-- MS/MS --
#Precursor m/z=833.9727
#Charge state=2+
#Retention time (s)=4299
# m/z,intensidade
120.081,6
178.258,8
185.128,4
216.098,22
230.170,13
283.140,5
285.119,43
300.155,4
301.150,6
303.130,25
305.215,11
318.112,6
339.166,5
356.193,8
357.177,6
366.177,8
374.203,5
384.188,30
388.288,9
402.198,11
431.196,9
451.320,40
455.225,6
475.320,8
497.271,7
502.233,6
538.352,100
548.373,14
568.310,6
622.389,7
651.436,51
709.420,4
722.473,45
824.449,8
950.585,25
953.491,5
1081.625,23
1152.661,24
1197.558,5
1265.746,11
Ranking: {"TNSVIAMDLAISK[TMTpro]": 0.99}
Molecular formula: C66[13C]7H128N16[15N]2O23S
Calculated mass: 1665.9296 Da
Mass error: +0.7 ppm
Share of listed intensity explained: 80%
Backbone bonds with an ion: 10 of 12
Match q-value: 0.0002
Protein: Nidogen-1 (Nid1, P10493)
Protein's organism: Mus musculus
Neutral mass: 1665.931 Da
Stretches of unproven order: T1-N2, D8-L9
Fragment assignments: 185.128 [internal IA], 216.098 [b2], 283.140 [internal NSV-18], 285.119 [b3-18], 300.155 [internal DLA], 301.150 [internal NSV], 303.130 [b3], 305.215 [whole tag], 318.112 [internal AMD], 374.203 [a4], 384.188 [b4-18], 402.198 [b4], 431.196 [internal IAMD], 451.320 [y1], 497.271 [b5-18], 538.352 [y2], 568.310 [b6-18], 651.436 [y3], 722.473 [y4], 950.585 [y6], 1081.625 [y7], 1152.661 [y8], 1265.746 [y9]

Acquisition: Species sampled: Mus musculus. The proteins had been digested by trypsin. Note that the data were acquired on Orbitrap Fusion Lumos with HCD fragmentation.